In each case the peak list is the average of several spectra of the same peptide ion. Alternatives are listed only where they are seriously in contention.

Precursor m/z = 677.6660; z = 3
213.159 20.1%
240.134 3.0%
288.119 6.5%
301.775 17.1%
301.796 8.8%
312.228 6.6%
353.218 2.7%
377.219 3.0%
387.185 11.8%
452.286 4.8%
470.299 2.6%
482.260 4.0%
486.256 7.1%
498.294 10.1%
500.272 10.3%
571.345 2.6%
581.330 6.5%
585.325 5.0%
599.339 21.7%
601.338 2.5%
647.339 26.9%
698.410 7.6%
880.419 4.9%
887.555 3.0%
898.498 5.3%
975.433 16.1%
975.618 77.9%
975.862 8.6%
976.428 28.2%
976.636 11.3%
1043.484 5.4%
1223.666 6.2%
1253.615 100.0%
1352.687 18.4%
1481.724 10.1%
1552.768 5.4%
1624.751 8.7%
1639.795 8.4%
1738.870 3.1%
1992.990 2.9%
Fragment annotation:
| m/z | ion |
|---|---|
| 599.339 | b6 |
| 213.159 | b2 |
| 698.410 | b7 |
| 312.228 | b3 |
| 581.330 | b6-H2O |
| 880.419 | y7 |
| 452.286 | b5-H2O |
| 470.299 | b5 |
| 571.345 | a6 |
Assignment: LVVSAEVPLY(ph)EIYQGDR
Conf.: 70%
Next best: LVVS(ph)AEVPLYEIYQGDR, probability 15%; something unlisted, probability 15%
Protein's organism: Escherichia coli

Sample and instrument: Origin (species): Escherichia coli. Fragmentation = HCD.